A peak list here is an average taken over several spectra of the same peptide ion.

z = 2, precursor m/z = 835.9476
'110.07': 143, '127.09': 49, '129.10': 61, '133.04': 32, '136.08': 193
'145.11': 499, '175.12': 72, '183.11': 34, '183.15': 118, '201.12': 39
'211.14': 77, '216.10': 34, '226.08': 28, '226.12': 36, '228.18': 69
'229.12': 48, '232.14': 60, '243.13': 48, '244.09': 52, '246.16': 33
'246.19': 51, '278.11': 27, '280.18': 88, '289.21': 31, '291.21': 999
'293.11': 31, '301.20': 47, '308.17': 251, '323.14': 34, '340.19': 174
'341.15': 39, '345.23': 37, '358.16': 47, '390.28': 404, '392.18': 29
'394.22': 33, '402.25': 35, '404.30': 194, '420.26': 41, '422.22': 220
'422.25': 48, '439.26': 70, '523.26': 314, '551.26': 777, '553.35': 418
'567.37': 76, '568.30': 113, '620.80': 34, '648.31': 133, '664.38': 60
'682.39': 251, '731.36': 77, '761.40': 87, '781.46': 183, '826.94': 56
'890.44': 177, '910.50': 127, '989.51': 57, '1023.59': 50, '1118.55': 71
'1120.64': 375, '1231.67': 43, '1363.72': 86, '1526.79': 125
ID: [+144.1021]-YNEPIEVEYVK[+144.1021] (confidence 99%)
PTMs: an iTRAQ 4-plex tag on the N-terminus and an iTRAQ 4-plex tag on K11; Monoisotopic mass: 1669.8807 Da; Matched intensity: 84%; Cleavages seen: 10 of 10; Order not shown by the fragments: none
Identified fragments:
ion	m/z
y1	291.21
y2	390.28
y3	553.35
y4	682.39
y5	781.46
y6	910.50
y7	1023.59
y8	1120.64
y10	1363.72
b1	308.17
b2	422.22
b3	551.26
b4	648.31
b5	761.40
b6	890.44
b7	989.51
b8	1118.55
y4-H2O	664.38
y9-H2O	1231.67
a1	280.18
a2	394.22
a3	523.26
p-H2O^2	826.94
internal PI-CO	183.15
internal EV-CO	201.12
internal PI	211.14
internal NE-CO	216.10
internal NE-H2O	226.08
internal EV	229.12
internal IE	243.13
internal NE	244.09
internal EY	293.11
internal NEP-H2O	323.14
internal EPI	340.19
internal NEP	341.15
internal EVE	358.16
internal VEY	392.18
internal PIEV	439.26
internal PIEVE	568.30
internal PIEVEY	731.36
immonium Y	136.08
tag ion	145.11

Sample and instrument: Species of origin: Plasmodium falciparum. Which fragmentation method? HCD.